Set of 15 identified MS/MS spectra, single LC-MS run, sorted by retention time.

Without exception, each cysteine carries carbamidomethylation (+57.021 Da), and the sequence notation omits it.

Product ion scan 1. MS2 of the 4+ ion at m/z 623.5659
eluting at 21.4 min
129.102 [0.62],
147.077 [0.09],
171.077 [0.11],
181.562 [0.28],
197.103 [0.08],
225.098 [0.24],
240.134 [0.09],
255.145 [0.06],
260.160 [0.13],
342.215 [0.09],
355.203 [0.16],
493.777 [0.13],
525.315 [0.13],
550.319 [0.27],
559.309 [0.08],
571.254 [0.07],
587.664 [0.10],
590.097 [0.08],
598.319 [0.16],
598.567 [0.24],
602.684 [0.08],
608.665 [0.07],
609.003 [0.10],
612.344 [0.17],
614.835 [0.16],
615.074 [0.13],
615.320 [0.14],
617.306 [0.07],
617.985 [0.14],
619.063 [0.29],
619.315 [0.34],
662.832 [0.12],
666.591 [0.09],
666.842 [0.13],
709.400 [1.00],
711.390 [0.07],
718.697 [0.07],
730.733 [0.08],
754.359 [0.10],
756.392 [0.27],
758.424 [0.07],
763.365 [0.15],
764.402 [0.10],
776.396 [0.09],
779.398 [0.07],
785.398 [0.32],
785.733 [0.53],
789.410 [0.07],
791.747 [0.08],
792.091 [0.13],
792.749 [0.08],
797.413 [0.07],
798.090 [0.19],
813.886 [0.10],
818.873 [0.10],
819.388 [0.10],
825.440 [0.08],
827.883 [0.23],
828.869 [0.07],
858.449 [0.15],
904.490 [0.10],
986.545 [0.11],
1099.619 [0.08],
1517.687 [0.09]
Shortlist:
- HSLGNISRGGSGGSGSGGEKPSGPVPR - 90%
Peak assignments: 525.315 y5 | 612.344 y6 | 709.400 y7 | 355.203 y7++ | 785.398 y18++ | 813.886 y19++ | 718.697 y24+++ | 756.392 y25+++ | 225.098 b2 | 662.832 b15++ | 763.365 b18++ | 827.883 b19++ | 255.145 y2-NH3 | 904.490 b9-H2O | 754.359 b18-H2O++ | 818.873 b19-H2O++ | 197.103 a2 | 619.063 p-H2O++++ | 619.315 p-NH3++++

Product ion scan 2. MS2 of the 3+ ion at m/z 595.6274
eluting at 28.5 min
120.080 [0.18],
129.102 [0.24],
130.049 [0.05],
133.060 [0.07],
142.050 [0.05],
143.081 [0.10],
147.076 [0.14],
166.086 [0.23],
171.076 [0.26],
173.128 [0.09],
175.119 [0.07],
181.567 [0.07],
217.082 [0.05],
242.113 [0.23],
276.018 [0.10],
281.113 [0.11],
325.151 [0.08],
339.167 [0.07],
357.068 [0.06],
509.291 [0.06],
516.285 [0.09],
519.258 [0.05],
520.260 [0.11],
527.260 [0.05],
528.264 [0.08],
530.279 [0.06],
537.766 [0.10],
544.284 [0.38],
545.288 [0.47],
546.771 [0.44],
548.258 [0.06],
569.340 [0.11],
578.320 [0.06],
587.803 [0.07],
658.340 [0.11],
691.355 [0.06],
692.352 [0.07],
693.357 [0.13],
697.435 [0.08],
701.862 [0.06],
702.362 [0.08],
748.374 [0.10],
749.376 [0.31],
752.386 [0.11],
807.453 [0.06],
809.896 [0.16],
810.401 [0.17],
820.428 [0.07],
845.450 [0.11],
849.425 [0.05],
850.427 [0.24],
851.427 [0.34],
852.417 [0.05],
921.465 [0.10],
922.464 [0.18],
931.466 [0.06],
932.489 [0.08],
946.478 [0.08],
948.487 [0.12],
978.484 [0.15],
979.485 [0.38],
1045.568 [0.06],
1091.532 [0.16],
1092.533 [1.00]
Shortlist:
- RIEGIKKADGSCSTDF at M+1 - 90%
Peak assignments: 166.086 y1 | 281.113 y2 | 569.340 b5 | 697.435 b6 | 658.340 b12++ | 701.862 b13++ | 752.386 b14++ | 809.896 b15++ | 120.080 Imm-F | 702.362 b13++ M+1 | 810.401 b15++ M+1

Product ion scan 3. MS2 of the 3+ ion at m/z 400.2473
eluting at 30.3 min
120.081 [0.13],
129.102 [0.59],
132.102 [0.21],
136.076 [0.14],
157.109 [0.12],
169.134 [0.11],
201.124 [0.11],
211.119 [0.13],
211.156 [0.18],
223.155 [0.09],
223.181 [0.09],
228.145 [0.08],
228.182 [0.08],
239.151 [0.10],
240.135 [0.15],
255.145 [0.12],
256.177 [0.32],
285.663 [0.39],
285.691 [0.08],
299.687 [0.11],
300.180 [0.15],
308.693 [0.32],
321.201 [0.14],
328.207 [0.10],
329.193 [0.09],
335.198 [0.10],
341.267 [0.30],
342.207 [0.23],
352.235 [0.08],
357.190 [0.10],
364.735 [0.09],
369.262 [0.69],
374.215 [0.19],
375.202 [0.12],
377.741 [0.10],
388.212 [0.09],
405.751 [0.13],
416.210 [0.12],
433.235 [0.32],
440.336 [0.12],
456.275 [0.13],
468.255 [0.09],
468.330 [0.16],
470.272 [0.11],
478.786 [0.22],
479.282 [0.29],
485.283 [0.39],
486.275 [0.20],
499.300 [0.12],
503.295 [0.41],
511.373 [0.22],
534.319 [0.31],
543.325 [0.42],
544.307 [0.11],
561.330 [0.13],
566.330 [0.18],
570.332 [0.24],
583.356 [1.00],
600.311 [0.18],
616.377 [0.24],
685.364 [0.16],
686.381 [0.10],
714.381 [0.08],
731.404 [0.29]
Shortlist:
- RVLVDAREKL - 99%
Peak assignments: 132.102 y1 | 616.377 y5 | 308.693 y5++ | 731.404 y6 | 256.177 b2 | 369.262 b3 | 468.330 b4 | 583.356 b5 | 405.751 b7++ | 470.272 b8++ | 534.319 b9++ | 299.687 y5-H2O++ | 300.180 y5-NH3++ | 714.381 y6-NH3 | 239.151 b2-NH3 | 120.081 b2-NH3++ | 352.235 b3-NH3 | 566.330 b5-NH3 | 228.182 a2 | 341.267 a3 | 440.336 a4 | 357.190 ARE internal | 485.283 AREK internal

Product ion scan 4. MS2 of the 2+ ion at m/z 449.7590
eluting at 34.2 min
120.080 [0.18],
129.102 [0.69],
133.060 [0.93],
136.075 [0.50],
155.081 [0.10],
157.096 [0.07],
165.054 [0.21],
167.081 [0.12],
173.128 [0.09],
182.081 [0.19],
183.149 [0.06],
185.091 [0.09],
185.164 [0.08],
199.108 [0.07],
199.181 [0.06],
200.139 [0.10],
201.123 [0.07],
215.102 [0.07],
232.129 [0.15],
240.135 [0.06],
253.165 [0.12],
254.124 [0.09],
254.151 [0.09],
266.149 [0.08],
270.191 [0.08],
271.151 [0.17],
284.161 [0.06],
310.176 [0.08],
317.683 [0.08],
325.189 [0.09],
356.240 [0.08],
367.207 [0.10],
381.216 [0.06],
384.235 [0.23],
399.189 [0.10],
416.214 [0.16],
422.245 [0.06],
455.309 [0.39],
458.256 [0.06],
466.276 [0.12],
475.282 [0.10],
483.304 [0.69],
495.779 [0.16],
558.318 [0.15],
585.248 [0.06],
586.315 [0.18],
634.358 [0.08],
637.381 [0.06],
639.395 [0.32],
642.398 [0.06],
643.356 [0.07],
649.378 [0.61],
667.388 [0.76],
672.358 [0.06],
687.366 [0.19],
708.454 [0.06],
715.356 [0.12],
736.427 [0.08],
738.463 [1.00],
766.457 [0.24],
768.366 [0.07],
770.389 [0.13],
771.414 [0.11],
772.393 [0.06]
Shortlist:
- NRLVPSVN - 99%
Peak assignments: 133.060 y1 | 232.129 y2 | 416.214 y4 | 271.151 b2 | 384.235 b3 | 483.304 b4 | 667.388 b6 | 766.457 b7 | 215.102 y2-NH3 | 399.189 y4-NH3 | 254.124 b2-NH3 | 367.207 b3-NH3 | 466.276 b4-NH3 | 649.378 b6-H2O | 325.189 b6-H2O++ | 356.240 a3 | 455.309 a4 | 639.395 a6 | 738.463 a7 | 266.149 VPS-H2O internal | 284.161 VPS internal

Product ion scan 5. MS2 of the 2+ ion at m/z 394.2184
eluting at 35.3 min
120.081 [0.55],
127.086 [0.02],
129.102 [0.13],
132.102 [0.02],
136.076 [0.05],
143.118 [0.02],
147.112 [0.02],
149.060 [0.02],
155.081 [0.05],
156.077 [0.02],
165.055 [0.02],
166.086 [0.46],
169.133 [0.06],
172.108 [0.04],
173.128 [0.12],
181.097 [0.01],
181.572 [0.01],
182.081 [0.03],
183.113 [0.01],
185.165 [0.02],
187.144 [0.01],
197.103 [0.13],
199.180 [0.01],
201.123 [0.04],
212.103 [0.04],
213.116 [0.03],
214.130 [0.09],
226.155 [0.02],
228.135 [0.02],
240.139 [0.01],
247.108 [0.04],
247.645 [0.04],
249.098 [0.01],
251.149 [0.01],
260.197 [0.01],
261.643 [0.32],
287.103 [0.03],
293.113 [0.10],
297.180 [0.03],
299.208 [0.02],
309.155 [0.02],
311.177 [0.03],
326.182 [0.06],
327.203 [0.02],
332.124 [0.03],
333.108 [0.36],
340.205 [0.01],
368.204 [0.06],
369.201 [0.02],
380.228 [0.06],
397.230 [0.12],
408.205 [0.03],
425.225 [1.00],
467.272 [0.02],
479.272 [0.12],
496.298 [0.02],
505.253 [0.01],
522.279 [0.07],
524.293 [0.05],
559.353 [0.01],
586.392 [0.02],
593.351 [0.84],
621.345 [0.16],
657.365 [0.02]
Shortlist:
- GRPGGPVF at M+1 - 98%
Peak assignments: 166.086 y1 | 214.130 b2 | 368.204 b4 | 425.225 b5 | 213.116 b5++ | 522.279 b6 | 261.643 b6++ | 621.345 b7 | 197.103 b2-NH3 | 505.253 b6-NH3 | 397.230 a5 | 593.351 a7 | 127.086 PG-CO internal | 155.081 PG internal | 212.103 PGG internal | 309.155 PGGP internal | 120.081 Imm-F

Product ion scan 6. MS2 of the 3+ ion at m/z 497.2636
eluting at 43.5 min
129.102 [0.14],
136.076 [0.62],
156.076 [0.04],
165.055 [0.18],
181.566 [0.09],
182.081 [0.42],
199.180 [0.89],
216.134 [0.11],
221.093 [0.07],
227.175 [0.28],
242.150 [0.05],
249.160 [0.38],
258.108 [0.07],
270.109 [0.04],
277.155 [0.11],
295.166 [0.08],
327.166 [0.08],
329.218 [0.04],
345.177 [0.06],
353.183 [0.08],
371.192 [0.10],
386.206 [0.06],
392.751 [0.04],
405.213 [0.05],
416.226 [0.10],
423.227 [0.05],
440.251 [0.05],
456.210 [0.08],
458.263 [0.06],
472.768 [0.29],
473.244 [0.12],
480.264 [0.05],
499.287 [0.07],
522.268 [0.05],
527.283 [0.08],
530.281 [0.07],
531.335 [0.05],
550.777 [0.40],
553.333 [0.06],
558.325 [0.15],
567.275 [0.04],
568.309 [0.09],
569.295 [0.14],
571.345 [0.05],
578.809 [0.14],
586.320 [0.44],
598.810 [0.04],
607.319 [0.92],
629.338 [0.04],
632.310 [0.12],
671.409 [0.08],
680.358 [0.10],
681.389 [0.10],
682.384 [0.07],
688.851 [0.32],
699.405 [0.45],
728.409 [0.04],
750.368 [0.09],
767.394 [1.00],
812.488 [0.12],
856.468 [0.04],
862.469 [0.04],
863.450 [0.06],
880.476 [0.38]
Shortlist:
- LYGPDAQVDRSRL - 99%
Peak assignments: 531.335 y4 | 472.768 y8++ | 530.281 y9++ | 578.809 y10++ | 386.206 y10+++ | 607.319 y11++ | 405.213 y11+++ | 688.851 y12++ | 277.155 b2 | 629.338 y5-NH3 | 728.409 y6-NH3 | 856.468 y7-NH3 | 598.810 y11-NH3++ | 249.160 a2 | 270.109 GPD internal | 136.076 Imm-Y

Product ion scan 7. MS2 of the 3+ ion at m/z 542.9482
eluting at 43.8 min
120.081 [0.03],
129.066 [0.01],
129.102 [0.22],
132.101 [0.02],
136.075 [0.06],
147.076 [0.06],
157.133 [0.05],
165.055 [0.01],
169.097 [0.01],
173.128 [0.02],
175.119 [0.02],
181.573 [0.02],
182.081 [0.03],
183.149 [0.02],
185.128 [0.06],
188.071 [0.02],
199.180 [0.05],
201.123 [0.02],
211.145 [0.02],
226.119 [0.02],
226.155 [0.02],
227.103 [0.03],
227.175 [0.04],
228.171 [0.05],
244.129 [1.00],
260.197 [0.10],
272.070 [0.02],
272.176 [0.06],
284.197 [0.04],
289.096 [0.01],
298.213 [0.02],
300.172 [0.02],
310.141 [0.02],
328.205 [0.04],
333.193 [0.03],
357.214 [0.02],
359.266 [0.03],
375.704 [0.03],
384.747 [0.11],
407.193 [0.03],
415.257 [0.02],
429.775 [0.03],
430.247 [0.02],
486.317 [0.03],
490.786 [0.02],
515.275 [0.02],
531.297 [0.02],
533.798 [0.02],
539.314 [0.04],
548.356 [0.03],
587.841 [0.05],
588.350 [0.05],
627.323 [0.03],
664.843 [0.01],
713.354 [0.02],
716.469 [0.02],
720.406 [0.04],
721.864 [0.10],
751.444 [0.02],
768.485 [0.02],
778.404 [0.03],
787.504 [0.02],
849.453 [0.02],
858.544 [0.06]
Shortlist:
- QCYPPPDPAVRGRL at M+1 - 90%
- ALNERGHEGDFLIR - 5%
More than one peptide fits the precursor and some of the fragments.
Peak assignments for the first candidate: 132.101 y1 | 768.485 y7 | 384.747 y7++ | 490.786 y9++ | 539.314 y10++ | 587.841 y11++ | 289.096 b2 | 272.070 b2-NH3 | 136.075 Imm-Y

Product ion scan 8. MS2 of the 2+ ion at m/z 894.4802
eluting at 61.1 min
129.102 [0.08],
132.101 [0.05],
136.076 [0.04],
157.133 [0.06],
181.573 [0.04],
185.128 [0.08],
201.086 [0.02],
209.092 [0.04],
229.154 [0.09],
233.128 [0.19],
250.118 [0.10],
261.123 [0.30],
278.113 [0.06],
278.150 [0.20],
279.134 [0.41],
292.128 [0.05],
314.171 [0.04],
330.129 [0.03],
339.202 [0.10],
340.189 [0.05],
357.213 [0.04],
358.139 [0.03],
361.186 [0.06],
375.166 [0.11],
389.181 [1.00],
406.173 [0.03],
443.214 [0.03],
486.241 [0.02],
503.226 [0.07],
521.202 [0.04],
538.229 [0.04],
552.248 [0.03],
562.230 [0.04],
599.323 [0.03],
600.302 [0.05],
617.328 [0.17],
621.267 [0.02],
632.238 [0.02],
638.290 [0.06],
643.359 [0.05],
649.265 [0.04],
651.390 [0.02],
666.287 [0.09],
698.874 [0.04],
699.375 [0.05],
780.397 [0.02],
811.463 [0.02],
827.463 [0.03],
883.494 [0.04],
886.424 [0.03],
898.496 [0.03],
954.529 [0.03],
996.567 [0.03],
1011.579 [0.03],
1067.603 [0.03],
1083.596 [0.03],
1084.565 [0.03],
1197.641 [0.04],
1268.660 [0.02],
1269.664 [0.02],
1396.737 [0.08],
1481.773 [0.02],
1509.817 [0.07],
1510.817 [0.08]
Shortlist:
- LAEEAGKKALADAQIPY - 99%
Peak assignments: 279.134 y2 | 185.128 b2 | 314.171 b3 | 443.214 b4 | 699.375 b7 | 827.463 b8 | 898.496 b9 | 1011.579 b10 | 1197.641 b12 | 599.323 b12++ | 1268.660 b13 | 1396.737 b14 | 698.874 b14++ | 1509.817 b15 | 261.123 y2-H2O | 157.133 a2 | 330.129 AEE internal | 339.202 QIP internal | 136.076 Imm-Y | 1269.664 b13 M+1 | 1510.817 b15 M+1

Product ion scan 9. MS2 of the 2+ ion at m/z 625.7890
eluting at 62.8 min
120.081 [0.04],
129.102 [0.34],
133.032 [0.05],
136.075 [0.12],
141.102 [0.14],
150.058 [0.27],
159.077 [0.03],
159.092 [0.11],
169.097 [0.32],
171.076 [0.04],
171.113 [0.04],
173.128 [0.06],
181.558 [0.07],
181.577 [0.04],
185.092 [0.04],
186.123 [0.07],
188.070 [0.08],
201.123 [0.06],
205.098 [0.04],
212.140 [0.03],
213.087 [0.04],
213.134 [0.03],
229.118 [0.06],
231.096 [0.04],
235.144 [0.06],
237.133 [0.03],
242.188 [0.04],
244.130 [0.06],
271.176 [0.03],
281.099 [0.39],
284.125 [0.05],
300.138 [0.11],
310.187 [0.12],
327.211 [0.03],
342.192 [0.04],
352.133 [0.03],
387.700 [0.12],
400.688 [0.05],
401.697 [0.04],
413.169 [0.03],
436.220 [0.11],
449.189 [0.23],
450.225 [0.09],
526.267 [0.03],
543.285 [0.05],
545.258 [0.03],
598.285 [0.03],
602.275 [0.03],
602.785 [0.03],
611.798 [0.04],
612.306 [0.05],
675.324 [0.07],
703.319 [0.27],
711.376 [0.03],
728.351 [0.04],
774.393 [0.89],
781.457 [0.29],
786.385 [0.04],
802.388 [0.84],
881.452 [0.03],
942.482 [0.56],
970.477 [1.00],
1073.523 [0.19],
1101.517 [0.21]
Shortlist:
- SALRDCVPAMM - 99%
Peak assignments: 150.058 y1 | 281.099 y2 | 352.133 y3 | 449.189 y4 | 159.077 b2 | 543.285 b5 | 703.319 b6 | 802.388 b7 | 401.697 b7++ | 450.225 b8++ | 970.477 b9 | 1101.517 b10 | 526.267 b5-NH3 | 675.324 a6 | 774.393 a7 | 942.482 a9 | 1073.523 a10 | 141.102 PA-CO internal | 169.097 PA internal | 300.138 PAM internal

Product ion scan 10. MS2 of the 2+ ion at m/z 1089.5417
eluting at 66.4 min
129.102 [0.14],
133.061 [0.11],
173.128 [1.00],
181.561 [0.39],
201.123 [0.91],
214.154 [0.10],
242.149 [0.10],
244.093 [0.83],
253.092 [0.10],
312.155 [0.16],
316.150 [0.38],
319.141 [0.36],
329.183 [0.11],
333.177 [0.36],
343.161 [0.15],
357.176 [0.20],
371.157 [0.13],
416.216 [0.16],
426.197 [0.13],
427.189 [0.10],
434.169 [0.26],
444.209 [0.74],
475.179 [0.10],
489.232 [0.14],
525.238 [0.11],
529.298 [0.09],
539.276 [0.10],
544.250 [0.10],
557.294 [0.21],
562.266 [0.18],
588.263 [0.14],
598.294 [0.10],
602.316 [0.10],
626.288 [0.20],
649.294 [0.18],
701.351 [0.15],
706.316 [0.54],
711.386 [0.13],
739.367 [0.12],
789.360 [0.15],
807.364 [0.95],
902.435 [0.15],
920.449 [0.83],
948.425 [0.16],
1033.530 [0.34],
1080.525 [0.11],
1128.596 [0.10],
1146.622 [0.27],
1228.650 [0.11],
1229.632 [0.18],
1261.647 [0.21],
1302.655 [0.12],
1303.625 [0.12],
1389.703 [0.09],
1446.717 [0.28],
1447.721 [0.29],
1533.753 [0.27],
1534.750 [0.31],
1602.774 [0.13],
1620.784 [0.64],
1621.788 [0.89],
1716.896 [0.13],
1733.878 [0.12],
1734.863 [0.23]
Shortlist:
- TVDQISSGQDLIITGSKDHY at M+1 - 99%
Peak assignments: 319.141 y2 | 434.169 y3 | 562.266 y4 | 649.294 y5 | 706.316 y6 | 807.364 y7 | 920.449 y8 | 1033.530 y9 | 1146.622 y10 | 1261.647 y11 | 1389.703 y12 | 1446.717 y13 | 1533.753 y14 | 1620.784 y15 | 1733.878 y16 | 201.123 b2 | 316.150 b3 | 444.209 b4 | 557.294 b5 | 544.250 y4-H2O | 789.360 y7-H2O | 902.435 y8-H2O | 1128.596 y10-H2O | 1602.774 y15-H2O | 426.197 b4-H2O | 427.189 b4-NH3 | 539.276 b5-H2O | 173.128 a2 | 416.216 a4 | 529.298 a5 | 1080.525 p-NH3++ | 214.154 QI-CO internal | 242.149 QI internal | 244.093 DQ internal | 253.092 DH internal | 329.183 QIS internal | 343.161 VDQ internal | 357.176 DQI internal | 1447.721 y13 M+1 | 1534.750 y14 M+1 | 1621.788 y15 M+1

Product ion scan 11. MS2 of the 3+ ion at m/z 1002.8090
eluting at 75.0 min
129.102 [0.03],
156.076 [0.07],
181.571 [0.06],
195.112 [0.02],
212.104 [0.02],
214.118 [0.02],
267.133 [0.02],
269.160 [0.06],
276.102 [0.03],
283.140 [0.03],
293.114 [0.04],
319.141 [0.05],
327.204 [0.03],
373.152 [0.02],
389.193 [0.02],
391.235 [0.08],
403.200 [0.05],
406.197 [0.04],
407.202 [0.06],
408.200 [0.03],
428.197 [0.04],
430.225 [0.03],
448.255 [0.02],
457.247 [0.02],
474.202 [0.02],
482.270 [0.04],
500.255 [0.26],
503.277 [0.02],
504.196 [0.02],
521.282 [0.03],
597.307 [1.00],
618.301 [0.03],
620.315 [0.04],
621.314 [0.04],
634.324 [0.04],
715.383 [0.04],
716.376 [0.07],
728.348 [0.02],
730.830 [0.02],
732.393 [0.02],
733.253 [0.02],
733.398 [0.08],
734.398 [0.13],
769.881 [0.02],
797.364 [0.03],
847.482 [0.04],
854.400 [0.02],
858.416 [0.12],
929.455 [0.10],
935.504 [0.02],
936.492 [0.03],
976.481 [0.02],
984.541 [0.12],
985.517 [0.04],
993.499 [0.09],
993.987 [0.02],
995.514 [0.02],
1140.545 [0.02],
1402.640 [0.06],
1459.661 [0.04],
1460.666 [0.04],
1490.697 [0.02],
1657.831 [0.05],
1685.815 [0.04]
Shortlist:
- CLRLAEDAPNFDGPAAEGQPGQKQSTTF at M+1 - 90%
Peak assignments: 267.133 y2 | 993.499 y9 | 430.225 b3 | 858.416 b7 | 929.455 b8 | 1140.545 b10 | 1402.640 b12 | 1459.661 b13 | 976.481 y9-NH3 | 283.140 APN internal | 1460.666 b13 M+1

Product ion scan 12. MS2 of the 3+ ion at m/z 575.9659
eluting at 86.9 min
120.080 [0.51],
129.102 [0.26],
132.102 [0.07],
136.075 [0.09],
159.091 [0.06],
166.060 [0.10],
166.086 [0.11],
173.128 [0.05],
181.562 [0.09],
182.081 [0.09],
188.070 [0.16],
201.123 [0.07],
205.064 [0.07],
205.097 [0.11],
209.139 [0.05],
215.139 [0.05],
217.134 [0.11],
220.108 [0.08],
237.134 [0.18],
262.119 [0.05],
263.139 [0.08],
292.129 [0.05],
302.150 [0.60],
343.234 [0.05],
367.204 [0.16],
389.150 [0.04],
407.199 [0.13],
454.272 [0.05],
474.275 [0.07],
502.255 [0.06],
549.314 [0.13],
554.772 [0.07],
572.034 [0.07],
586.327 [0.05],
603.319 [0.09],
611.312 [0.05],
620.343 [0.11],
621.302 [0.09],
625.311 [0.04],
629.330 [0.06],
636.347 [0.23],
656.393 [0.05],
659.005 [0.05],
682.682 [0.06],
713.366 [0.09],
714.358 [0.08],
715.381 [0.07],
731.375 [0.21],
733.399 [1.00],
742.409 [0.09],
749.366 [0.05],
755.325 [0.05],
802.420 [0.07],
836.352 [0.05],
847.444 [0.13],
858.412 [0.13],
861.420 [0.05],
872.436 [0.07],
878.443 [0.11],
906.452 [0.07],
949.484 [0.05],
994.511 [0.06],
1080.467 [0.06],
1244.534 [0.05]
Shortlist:
- KTIMEQFNPSLRNF at M+1 - 99%
Peak assignments: 166.086 y1 | 549.314 y4 | 636.347 y5 | 733.399 y6 | 367.204 y6++ | 847.444 y7 | 994.511 y8 | 343.234 b3 | 474.275 b4 | 603.319 b5 | 731.375 b6 | 878.443 b7 | 262.119 y2-H2O | 713.366 b6-H2O | 861.420 b7-NH3 | 173.128 SL-CO internal | 201.123 SL internal | 215.139 TI internal | 389.150 MEQ internal | 120.080 Imm-F

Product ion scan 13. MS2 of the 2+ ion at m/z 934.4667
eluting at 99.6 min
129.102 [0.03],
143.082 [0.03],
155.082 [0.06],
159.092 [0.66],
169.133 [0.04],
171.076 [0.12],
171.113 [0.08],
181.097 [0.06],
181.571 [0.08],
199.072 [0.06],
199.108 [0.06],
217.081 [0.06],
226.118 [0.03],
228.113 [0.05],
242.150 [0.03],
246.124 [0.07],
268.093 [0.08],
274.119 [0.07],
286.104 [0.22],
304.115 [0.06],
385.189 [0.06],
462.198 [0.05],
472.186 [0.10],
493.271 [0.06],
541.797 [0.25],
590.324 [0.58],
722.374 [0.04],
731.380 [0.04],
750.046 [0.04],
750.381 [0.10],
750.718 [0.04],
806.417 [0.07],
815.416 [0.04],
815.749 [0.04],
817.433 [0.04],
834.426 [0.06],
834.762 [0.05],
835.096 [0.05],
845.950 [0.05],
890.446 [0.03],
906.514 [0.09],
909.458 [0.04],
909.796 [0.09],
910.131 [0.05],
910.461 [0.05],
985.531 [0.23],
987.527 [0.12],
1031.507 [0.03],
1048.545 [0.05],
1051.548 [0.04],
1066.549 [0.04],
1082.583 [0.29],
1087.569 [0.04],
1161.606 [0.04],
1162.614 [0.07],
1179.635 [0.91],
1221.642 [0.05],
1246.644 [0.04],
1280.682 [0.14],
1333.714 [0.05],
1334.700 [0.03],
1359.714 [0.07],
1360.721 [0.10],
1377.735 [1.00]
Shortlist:
- DTSWPTPPPALREASEL at M+1 - 99%
Peak assignments: 817.433 y7 | 985.531 y9 | 493.271 y9++ | 1082.583 y10 | 541.797 y10++ | 1179.635 y11 | 590.324 y11++ | 1280.682 y12 | 1377.735 y13 | 217.081 b2 | 304.115 b3 | 1162.614 y11-NH3 | 1359.714 y13-H2O | 1360.721 y13-NH3 | 199.072 b2-H2O | 286.104 b3-H2O | 472.186 b4-H2O | 171.113 PT-CO internal | 181.097 PT-H2O internal | 199.108 PT internal | 246.124 SW-CO internal | 274.119 SW internal | 385.189 WPT internal | 159.092 Imm-W

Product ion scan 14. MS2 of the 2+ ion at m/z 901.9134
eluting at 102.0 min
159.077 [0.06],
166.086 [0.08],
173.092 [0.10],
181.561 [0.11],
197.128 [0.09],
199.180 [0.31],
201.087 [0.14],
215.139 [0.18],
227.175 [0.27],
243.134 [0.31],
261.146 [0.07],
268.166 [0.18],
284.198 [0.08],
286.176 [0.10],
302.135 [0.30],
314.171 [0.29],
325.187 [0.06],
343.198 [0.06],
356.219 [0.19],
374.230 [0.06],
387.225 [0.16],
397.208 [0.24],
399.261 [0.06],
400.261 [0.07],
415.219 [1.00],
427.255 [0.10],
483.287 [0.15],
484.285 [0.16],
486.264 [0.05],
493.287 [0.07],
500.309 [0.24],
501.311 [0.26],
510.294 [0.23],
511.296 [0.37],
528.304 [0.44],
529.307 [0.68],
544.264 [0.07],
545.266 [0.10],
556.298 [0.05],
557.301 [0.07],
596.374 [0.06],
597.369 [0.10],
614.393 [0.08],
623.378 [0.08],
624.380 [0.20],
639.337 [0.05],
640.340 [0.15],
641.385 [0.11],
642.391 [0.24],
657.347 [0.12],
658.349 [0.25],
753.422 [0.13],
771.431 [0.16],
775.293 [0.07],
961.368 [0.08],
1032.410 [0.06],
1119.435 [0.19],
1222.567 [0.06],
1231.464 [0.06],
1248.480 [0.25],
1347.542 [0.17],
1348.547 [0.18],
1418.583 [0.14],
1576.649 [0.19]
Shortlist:
- LLGTAVESAWGDEQSAF, carrying a sodium ion in place of a proton (+21.982 Da) at an undetermined site - 90%
Peak assignments: 166.086 y1 | 775.293 y7 | 961.368 y8 | 1032.410 y9 | 1119.435 y10 | 1248.480 y11 | 1347.542 y12 | 1418.583 y13 | 1576.649 y15 | 227.175 b2 | 284.198 b3 | 771.431 b8 | 1231.464 y11-NH3 | 753.422 b8-H2O | 199.180 a2 | 343.198 LGTA internal | 1348.547 y12 M+1

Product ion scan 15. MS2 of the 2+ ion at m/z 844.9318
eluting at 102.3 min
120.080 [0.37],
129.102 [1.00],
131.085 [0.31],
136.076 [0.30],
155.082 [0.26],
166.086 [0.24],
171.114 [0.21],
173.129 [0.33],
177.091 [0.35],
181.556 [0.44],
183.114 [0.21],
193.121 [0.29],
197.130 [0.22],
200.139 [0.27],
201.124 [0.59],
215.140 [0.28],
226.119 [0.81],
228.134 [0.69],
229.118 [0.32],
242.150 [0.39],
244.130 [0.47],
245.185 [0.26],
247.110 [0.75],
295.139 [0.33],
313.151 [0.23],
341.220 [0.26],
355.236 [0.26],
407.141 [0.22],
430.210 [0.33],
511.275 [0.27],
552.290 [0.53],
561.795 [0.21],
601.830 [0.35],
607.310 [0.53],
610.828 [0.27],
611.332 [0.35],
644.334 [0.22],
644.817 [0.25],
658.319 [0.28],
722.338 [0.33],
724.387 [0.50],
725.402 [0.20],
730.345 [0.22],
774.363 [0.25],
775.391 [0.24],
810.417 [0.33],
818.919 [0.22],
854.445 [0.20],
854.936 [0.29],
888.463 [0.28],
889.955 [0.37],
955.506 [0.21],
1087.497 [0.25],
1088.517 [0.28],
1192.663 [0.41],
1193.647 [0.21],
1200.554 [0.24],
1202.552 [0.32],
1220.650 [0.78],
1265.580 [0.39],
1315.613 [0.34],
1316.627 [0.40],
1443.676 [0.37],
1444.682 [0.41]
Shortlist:
- DKWDGKDLEDLQIL at M+1 - 99%
Peak assignments: 245.185 y2 | 244.130 b2 | 430.210 b3 | 730.345 b6 | 1087.497 b9 | 1202.552 b10 | 1315.613 b11 | 658.319 b11++ | 1443.676 b12 | 722.338 b12++ | 355.236 y3-H2O | 226.119 b2-H2O | 1316.627 b11 M+1 | 1444.682 b12 M+1

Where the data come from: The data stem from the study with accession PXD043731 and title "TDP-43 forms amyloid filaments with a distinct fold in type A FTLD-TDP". Sample origin: Homo sapiens. enzyme=chymotrypsin. Fragmentation was carried out by HCD, with Orbitrap Eclipse as the instrument.